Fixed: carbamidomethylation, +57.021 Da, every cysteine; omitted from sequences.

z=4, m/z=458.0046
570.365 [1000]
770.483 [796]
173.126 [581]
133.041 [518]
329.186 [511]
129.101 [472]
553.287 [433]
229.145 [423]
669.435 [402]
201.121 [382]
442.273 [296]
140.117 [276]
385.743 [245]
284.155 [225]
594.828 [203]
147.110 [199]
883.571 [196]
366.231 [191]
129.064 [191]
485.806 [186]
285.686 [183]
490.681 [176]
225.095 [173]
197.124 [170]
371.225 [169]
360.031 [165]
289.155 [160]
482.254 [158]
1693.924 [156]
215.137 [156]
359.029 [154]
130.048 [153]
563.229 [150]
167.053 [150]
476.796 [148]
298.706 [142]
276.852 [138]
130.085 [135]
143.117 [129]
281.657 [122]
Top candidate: EKLEAAGCSLTVLPGRK, probability 0.99
PTMs: only the fixed ones
Chemical formula: C78H137N23O25S
Mass error: +0.9 ppm
Intensity explained: 64%
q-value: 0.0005
Order not shown by the fragments: E1-L3, E4-C8, P14-R16
Peak annotations:
- 129.064: int(AG)
- 129.101: y1-H2O+
- 130.085: y1-NH3+
- 133.041: immonium C(cam)
- 147.110: y1+
- 173.126: int(SL-CO)
- 201.121: int(SL)
- 215.137: int(LT)
- 229.145: y4++
- 285.686: y5++
- 371.225: b3+
- 385.743: y7++
- 476.796: y9-H2O++
- 482.254: b4-H2O+
- 485.806: y9++
- 553.287: b5-H2O+
- 570.365: y5+
- 669.435: y6+
- 770.483: y7+
- 883.571: y8+

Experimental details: Sample details: organism: Nicotiana benthamiana. Digestion: trypsin. The instrument in this experiment was Orbitrap Exploris 480; ions were fragmented by HCD.